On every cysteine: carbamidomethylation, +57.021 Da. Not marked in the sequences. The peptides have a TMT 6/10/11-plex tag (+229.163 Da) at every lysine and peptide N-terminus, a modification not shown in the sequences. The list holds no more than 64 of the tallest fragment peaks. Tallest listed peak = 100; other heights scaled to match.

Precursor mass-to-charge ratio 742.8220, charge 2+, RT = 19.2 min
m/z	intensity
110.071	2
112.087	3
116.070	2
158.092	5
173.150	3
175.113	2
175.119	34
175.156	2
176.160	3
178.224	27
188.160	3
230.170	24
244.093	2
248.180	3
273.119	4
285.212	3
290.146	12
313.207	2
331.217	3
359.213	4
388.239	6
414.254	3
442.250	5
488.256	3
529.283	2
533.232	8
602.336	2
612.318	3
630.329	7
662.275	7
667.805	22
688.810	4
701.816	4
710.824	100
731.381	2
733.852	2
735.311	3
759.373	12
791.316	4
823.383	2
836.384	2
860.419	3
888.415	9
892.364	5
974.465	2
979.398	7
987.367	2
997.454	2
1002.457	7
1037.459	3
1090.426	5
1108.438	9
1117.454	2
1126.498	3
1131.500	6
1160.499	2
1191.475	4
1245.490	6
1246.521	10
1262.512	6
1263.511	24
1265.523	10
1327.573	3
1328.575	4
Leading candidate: M(ox)ESTEENEDR (very high, 99%)
Modified residues: oxidation on M1; Molecular formula: C54[13C]4H94N15[15N]O27S; Calculated mass: 1483.6300 Da; Mass error: -0.3 ppm; Explained intensity: 60%; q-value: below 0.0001; Protein: Protein PML (Pml, Q60953); Location: 501-510; Species: Mus musculus; Neutral mass: 1483.629 Da
Annotation:
110.071	2	n/a
112.087	3	immonium R-NH3
116.070	2	n/a
158.092	5	y1-NH3
173.150	3	n/a
175.113	2	n/a
175.119	34	y1
175.156	2	n/a
176.160	3	n/a
178.224	27	n/a
188.160	3	n/a
230.170	24	intact tag
244.093	2	n/a
248.180	3	n/a
273.119	4	y2-NH3
285.212	3	n/a
290.146	12	y2
313.207	2	n/a
331.217	3	n/a
359.213	4	n/a
388.239	6	n/a
414.254	3	n/a
442.250	5	b2-CH4SO
488.256	3	n/a
529.283	2	b3-CH4SO
533.232	8	y4
602.336	2	n/a
612.318	3	n/a
630.329	7	b4-CH4SO
662.275	7	y5
667.805	22	n/a
688.810	4	n/a
701.816	4	n/a
710.824	100	parent-CH4SO(2+)
731.381	2	n/a
733.852	2	n/a
735.311	3	n/a
759.373	12	b5-CH4SO
791.316	4	y6
823.383	2	n/a
836.384	2	n/a
860.419	3	n/a
888.415	9	b6-CH4SO
892.364	5	y7
974.465	2	n/a
979.398	7	y8
987.367	2	n/a
997.454	2	n/a
1002.457	7	b7-CH4SO
1037.459	3	n/a
1090.426	5	y9-H2O
1108.438	9	y9
1117.454	2	n/a
1126.498	3	n/a
1131.500	6	b8-CH4SO
1160.499	2	n/a
1191.475	4	n/a
1245.490	6	n/a
1246.521	10	b9-CH4SO
1262.512	6	n/a
1263.511	24	n/a
1265.523	10	n/a
1327.573	3	n/a
1328.575	4	n/a
Likely co-fragmented peptide: EESSSSSNVSSR/2 at m/z 742.85, with b2 488.256, b6 836.384, y10 997.454, b8 1037.459, y11 1126.498

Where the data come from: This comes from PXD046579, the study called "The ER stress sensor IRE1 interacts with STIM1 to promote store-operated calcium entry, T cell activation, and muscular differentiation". The sample was taken from Mus musculus. Lysis, trypsin digestion, TMT labelling, pooling, Fe-NTA phosphopeptide enrichment; nanoLC C18 180 min gradient on Orbitrap Fusion Lumos, DDA with HCD MS2 in Orbitrap. Sample details: strain: mouse embryonic fibroblasts; material: cells; medium: 25 mM glucose medium; extract: Fe-NTA phosphopeptide enrichment; mixed genotypes: IRE1 knockout and IRE1 knockout with IRE1-HA re-expression. The sample was digested using trypsin. Spectra from Orbitrap Fusion Lumos, fragmentation method HCD.